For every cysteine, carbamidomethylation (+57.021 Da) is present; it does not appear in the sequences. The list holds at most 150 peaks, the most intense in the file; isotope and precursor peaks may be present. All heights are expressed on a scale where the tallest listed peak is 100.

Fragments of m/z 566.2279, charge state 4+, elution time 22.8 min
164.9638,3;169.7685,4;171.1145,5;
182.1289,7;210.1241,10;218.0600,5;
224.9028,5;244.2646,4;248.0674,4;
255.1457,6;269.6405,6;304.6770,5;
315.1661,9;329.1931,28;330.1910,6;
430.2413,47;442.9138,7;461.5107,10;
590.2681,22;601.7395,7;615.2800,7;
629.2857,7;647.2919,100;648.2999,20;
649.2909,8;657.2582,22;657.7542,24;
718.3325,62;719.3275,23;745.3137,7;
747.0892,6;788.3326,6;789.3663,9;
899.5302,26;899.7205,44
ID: [+42.0106]-GKSPSDCCHNQCAAGCTGPR
Assignment confidence: fairly confident
Mods: acetylation on the N-terminus
Formula: C85H136N32O33S4
Calculated monoisotopic mass: 2260.8830 Da
Matched intensity: 65%
Cleavages seen: 8 of 19
From protein: Epidermal growth factor receptor (EGFR, P00533)
Protein positions: 225-244
Taxon: Homo sapiens
Neutral mass: 2260.882 Da
Assignments:
210.1241  b2-H2O
218.0600  GC internal
255.1457  y2-NH3
315.1661  b3
329.1931  y3
430.2413  y4
590.2681  y5
629.2857  y6-H2O
647.2919  y6
648.2999  y6 isotope
657.2582  b11++
657.7542  b11++ isotope
718.3325  y7
789.3663  y8

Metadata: Source species: Homo sapiens. Sample details: material: cells; genotype: EGFR T1041A; extract: EGFR immunoprecipitate; method: AP-MS, Q Exactive. Protease used: trypsin. Spectra were acquired by HCD fragmentation.